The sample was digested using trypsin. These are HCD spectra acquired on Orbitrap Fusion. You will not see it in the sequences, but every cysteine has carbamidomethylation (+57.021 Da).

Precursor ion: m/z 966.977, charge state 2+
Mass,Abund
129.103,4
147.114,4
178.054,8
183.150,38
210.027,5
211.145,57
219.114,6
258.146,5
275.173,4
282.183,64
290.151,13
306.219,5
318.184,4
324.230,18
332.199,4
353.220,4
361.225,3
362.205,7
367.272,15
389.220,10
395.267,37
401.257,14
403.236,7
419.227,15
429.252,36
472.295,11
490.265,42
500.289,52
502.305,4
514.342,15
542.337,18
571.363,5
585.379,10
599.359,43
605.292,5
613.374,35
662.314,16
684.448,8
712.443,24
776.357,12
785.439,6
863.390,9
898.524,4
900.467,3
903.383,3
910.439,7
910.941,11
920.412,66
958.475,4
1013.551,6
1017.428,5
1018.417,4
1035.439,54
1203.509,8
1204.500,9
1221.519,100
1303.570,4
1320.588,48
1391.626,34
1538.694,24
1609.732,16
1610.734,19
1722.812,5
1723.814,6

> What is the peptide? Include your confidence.
- IPIAFAVWDGSNGDAGSQK (confidence 0.99)

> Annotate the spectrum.
| m/z | ion |
|---|---|
| 147.114 | y1 |
| 275.173 | y2 |
| 362.205 | y3 |
| 419.227 | y4 |
| 490.265 | y5 |
| 605.292 | y6 |
| 662.314 | y7 |
| 776.357 | y8 |
| 863.390 | y9 |
| 920.412 | y10 |
| 1035.439 | y11 |
| 1221.519 | y12 |
| 1320.588 | y13 |
| 1391.626 | y14 |
| 1538.694 | y15 |
| 1609.732 | y16 |
| 1722.812 | y17 |
| 910.439 | y18++ |
| 211.145 | b2 |
| 324.230 | b3 |
| 395.267 | b4 |
| 542.337 | b5 |
| 613.374 | b6 |
| 712.443 | b7 |
| 898.524 | b8 |
| 1013.551 | b9 |
| 129.103 | y1-H2O |
| 258.146 | y2-NH3 |
| 903.383 | y10-NH3 |
| 1017.428 | y11-H2O |
| 1018.417 | y11-NH3 |
| 1203.509 | y12-H2O |
| 1204.500 | y12-NH3 |
| 1303.570 | y13-NH3 |
| 306.219 | b3-H2O |
| 183.150 | a2 |
| 367.272 | a4 |
| 514.342 | a5 |
| 585.379 | a6 |
| 684.448 | a7 |
| 958.475 | precursor-NH3++ |
| 219.114 | int AF |
| 282.183 | int PIA |
| 290.151 | int AFA |
| 318.184 | int FAV |
| 332.199 | int IAF |
| 389.220 | int AFAV |
| 403.236 | int IAFA |
| 429.252 | int PIAF |
| 500.289 | int PIAFA |
| 599.359 | int PIAFAV |
| 910.941 | y18++ isotope |
| 1610.734 | y16 isotope |
| 1723.814 | y17 isotope |

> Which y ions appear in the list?
y1, y2, y3, y4, y5, y6, y7, y8, y9, y10, y11, y12, y13, y14, y15, y16, y17 and y18.

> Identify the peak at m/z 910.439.
Peak m/z 910.439 -> y18++: the last 18 residues (PIAFAVWDGSNGDAGSQK), charge 2+.

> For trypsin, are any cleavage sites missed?
Count: 0.

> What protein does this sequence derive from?
Hypothetical (Diheme) protein (KsCSTR_07910, Q1PZE8, Kuenenia stuttgartiensis), residues 465 to 483 (not unique: other genes encoding it, 1).